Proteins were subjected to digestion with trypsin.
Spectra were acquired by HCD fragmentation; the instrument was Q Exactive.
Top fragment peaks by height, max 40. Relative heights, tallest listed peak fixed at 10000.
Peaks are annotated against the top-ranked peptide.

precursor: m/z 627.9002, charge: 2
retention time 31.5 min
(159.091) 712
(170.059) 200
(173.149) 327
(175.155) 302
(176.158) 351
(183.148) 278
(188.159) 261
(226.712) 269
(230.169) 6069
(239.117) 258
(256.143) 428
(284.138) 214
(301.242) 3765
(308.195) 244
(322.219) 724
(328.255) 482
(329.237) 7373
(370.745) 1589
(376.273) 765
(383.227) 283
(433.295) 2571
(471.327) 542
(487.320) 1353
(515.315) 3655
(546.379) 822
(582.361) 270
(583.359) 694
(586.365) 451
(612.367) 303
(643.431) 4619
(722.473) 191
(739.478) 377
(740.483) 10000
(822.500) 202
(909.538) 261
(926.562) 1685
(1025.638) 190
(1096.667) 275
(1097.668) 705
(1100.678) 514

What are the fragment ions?
159.091 imm W; 230.169 tag ion; 256.143 internal-WP-CO; 284.138 internal-WP; 301.242 a1; 308.195 internal-PPI; 322.219 y4^2; 329.237 b1; 370.745 y5^2; 376.273 y1; 433.295 y2; 487.320 a2; 515.315 b2; 546.379 y3; 612.367 b3; 643.431 y4; 740.483 y5; 822.500 b5; 909.538 y6-NH3; 926.562 y6

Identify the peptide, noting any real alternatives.
[+229.1629]-VWPPIGK[+229.1629] [secure, 99%]

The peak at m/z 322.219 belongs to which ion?
m/z 322.219, ion y4^2, the last 4 residues (PIGK), charge 2+.

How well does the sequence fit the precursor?
Calculation gives m/z 627.9024, hence an error of -3.4 ppm.